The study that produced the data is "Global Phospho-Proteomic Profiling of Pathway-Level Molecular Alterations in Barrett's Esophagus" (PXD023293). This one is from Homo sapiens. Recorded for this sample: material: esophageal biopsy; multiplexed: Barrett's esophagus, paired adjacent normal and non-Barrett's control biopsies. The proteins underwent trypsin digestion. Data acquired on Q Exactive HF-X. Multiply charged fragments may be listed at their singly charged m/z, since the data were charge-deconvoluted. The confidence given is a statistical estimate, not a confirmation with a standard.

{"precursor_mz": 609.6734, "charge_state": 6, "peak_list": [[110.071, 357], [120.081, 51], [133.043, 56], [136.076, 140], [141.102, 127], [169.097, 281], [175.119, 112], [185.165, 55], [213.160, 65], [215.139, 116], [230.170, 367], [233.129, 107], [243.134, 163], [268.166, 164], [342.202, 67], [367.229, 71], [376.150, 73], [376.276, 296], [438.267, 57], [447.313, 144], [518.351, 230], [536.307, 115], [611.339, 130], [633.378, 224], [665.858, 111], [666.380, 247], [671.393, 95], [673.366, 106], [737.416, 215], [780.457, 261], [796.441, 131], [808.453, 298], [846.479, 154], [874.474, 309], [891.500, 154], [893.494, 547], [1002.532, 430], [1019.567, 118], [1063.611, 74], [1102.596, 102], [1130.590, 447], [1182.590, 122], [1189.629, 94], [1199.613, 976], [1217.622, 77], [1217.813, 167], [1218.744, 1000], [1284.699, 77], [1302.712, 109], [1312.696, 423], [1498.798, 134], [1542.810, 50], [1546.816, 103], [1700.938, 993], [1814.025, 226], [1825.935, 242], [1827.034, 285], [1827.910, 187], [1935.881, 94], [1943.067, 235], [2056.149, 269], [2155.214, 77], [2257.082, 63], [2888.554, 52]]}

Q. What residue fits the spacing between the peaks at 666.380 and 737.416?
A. Delta = 71.036; match: alanine (A) (residue mass 71.037).

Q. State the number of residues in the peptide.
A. 27 residues in total.

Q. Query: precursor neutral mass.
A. 3651.997 Da; that is (m/z − 1.00728) times 6.

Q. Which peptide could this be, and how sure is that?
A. {"(+229.16)-HALDAHQQSIPAVLEIPSK(+229.16)EHPYDAAK(+229.16)": "99%"}

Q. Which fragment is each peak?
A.
Imm-H	110.07
Imm-Y	136.08
internal-PA-CO	141.10
internal-PA	169.10
internal-VL-CO	185.17
internal-VL	213.16
internal-LE-CO	215.14
intact tag	230.17
internal-LE	243.13
internal-PAV	268.17
internal-VLE	342.20
b1+	367.23
internal-PYD	376.15
y1+	376.28
b2+	438.27
y2+	447.31
y3+	518.35
y4+	633.38
b10++	665.86
b4+	666.38
internal-PSK(+229.16)E	671.39
b5+	737.42
y5+	796.44
internal-PSK(+229.16)EH	808.45
a6+	846.48
b6+	874.47
y6+	893.49
b7+	1002.53
y14-H2O++	1019.57
a8+	1102.60
b8+	1130.59
a9+	1189.63
b9-H2O+	1199.61
b9+	1217.62
b10-H2O+	1312.70
b12+	1498.80
y11+	1700.94
y12+	1814.03
y13+	1943.07
y14+	2056.15
y15+	2155.21

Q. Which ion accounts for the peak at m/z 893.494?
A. mz=893.494; ion=y6+; description=the last 6 residues (PYDAAK), charge 1+

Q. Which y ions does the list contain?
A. y1, y2, y3, y4, y5, y6, y11, y12, y13, y14 and y15.